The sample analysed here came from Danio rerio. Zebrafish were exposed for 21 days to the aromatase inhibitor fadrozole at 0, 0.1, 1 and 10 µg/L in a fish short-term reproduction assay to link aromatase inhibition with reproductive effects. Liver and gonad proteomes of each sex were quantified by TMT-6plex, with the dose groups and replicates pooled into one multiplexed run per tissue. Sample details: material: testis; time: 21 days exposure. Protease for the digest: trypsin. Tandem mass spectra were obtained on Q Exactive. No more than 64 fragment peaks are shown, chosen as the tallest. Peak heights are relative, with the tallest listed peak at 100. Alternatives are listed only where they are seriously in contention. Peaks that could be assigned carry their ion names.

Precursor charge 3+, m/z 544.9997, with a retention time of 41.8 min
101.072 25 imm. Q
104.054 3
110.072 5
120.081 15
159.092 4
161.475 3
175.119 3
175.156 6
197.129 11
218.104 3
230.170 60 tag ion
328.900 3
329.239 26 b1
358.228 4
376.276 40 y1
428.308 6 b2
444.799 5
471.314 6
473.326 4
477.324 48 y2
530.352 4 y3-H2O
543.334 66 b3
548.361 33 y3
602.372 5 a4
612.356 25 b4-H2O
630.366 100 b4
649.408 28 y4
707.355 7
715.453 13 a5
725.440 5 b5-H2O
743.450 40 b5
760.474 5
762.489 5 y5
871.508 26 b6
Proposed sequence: [TMT6plex]-VVDSLQLTATK[TMT6plex]
Estimated confidence: 99%
Modifications: a TMT 6/10/11-plex tag on the N-terminus and a TMT 6/10/11-plex tag on K11
Calculated mass: 1631.9864 Da
Precursor error: -5.6 ppm
Share of listed intensity explained: 86%
Protein: Peroxiredoxin-6 (prdx6, Q6PBK9)
Precursor neutral mass: 1631.977 Da
Order not shown by the fragments: none